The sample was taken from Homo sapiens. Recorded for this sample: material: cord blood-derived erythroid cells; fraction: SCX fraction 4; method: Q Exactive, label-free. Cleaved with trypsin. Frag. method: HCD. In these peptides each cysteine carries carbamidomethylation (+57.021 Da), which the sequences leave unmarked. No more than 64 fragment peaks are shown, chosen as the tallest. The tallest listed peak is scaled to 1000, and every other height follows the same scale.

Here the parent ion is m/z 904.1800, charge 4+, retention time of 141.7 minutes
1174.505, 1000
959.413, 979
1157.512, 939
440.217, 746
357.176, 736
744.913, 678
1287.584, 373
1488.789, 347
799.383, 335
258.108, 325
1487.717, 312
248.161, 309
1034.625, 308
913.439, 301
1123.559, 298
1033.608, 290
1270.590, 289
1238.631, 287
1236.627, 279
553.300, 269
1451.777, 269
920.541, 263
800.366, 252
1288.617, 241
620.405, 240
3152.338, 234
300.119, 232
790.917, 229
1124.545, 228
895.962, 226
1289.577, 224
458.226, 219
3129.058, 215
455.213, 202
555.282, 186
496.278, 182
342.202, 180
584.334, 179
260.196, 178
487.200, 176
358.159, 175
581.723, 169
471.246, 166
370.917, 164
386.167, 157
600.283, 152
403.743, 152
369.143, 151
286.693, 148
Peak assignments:
ion	m/z
y2+ +TK	248.161
y7+	799.383
y8+ +C	959.413
y10+ +SQ	1174.505
y11+ +L	1287.584
y13+ +TV	1487.717
b3+ +IID	342.202
b5+ +LE	584.334
b8+ +EAE	913.439
b10+ +DE	1157.512
b11+ +I	1270.590
int DIQ	357.176
int DLE	358.159
int QQE	386.167
int IDLE	471.246
int DLEE	487.200
Ranked matches:
1. IIDLEEAEDEIEDIQQEITVLSQCDSSYVTK as its M+1 isotope | probable
Calculated mass: 3611.6924 Da
Share of listed intensity explained: 44%
Bond coverage: 11 of 30
Taxon: Homo sapiens
Measured neutral mass: 3612.691 Da (M+1 peak)